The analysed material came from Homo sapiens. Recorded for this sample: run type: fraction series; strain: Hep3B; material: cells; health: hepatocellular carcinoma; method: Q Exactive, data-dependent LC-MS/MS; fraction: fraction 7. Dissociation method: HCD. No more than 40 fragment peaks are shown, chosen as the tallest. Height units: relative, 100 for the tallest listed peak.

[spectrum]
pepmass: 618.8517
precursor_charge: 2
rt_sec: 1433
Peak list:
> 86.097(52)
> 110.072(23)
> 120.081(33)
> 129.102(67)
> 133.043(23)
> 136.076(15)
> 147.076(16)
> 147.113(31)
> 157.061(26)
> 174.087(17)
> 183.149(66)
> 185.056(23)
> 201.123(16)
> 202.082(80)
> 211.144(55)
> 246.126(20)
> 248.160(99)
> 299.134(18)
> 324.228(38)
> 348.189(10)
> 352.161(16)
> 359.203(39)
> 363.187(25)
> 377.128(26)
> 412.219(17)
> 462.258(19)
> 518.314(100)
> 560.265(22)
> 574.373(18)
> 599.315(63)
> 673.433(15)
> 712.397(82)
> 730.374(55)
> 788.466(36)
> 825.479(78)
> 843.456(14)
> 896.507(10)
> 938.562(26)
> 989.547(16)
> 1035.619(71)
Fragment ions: 147.113 is y1+ +K | 248.160 is y2+ +T | 363.187 is y3+ +D | 462.258 is y4+ +V | 599.315 is y5+ +H | 712.397 is y6+ +I | 825.479 is y7+ +L | 938.562 is y8+ +L | 1035.619 is y9+ +P | 518.314 is y9++ | 202.082 is b2+ +SN | 299.134 is b3+ +P | 412.219 is b4+ +L | 989.547 is b9+ | 129.102 is y1-H2O+ | 348.189 is y6-NH3++ | 185.056 is b2-NH3+ | 174.087 is a2+ | 183.149 is PL-CO internal | 211.144 is PL internal | 324.228 is PLL internal | 352.161 is HVD internal | 574.373 is PLLIH internal | 86.097 is L/I immonium | 110.072 is H immonium
Suggested sequence: SNPLLIHVDTK
ID confidence: very high
Alternative assignments: -
PTMs: none; Precursor mass error: +1.2 ppm; Share of listed intensity explained: 75%; Cleavages seen: 9 of 10; From protein: Prolyl endopeptidase (PREP, P48147); Taxon: Homo sapiens; Precursor neutral mass: 1235.689 Da; Residues the ladder does not order: S1-N2